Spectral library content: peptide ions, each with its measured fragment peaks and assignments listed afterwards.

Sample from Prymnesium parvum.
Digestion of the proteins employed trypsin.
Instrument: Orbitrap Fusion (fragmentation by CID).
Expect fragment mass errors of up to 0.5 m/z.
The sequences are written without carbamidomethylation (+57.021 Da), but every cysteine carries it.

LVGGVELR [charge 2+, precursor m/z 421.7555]
143.12, 2
157.09, 1
171.17, 3
173.09, 1
175.16, 2 = y1
185.19, 33 = a2
186.17, 3
201.05, 2
213.21, 35 = b2
214.12, 4
243.13, 1
249.12, 4
250.16, 2
270.23, 2
272.08, 1
277.07, 3
277.39, 1
278.17, 1
284.18, 1
287.90, 1
288.23, 4 = y2
327.27, 6 = b4
329.24, 2
329.76, 1
336.72, 2
347.19, 2
350.74, 2
355.24, 1
365.26, 2
398.33, 3 = a5
400.31, 1
401.31, 2
404.17, 1
409.24, 1
412.31, 5
412.79, 17 = precursor-H2O^2
413.24, 3
415.72, 4
417.31, 6 = y3
442.24, 1
459.19, 2
471.84, 2
488.32, 2
504.99, 1
514.43, 2
515.31, 3
516.15, 2
516.51, 1
523.64, 1
555.32, 2
559.34, 1
562.32, 1
565.35, 9
566.39, 3
573.24, 2
628.42, 5
629.42, 2
630.42, 100 = y6
631.34, 2 = y6 iso1
642.41, 3
657.30, 1
668.55, 1
672.39, 6
729.36, 2
Posterior probability: 99%

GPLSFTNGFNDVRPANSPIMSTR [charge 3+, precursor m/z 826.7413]
337.18, 8 = b4-H2O
354.12, 7
355.24, 12 = b4
371.09, 6
439.31, 9
474.30, 6 = a5
484.24, 14 = b5-H2O
502.36, 12 = b5
585.40, 29 = b6-H2O
615.21, 23 = y11^2
641.49, 7
644.29, 8
664.87, 100 = y12^2
665.39, 21
665.90, 8
682.33, 7
698.43, 5
699.45, 7 = b7-H2O
700.35, 10 = b7-NH3
703.29, 9 = b13^2
703.78, 9
704.40, 6
722.28, 7
734.88, 7
754.41, 14
775.61, 7 = y21^3
779.41, 20 = y14^2
807.52, 7
808.47, 8
809.00, 6
812.08, 6
814.85, 20
815.49, 6
818.04, 15
850.38, 6
852.97, 8 = y15^2
881.40, 38 = y16^2
881.89, 16
899.55, 27
904.47, 8 = b9-NH3
917.40, 8
938.47, 48 = y17^2
939.13, 7
972.03, 6
988.99, 92 = y18^2
989.52, 41
1012.60, 10
1051.51, 7
1053.46, 6
1053.96, 12
1062.50, 62 = y19^2
1062.97, 33
1073.52, 22 = y10
1083.50, 10
1096.98, 6
1097.54, 12
1106.00, 68 = y20^2
1106.52, 32
1132.45, 8 = b11-H2O
1133.53, 11
1150.57, 44 = b11
1151.47, 6 = b11 iso1
1162.56, 14 = y21^2
1162.97, 10
Posterior probability: 99%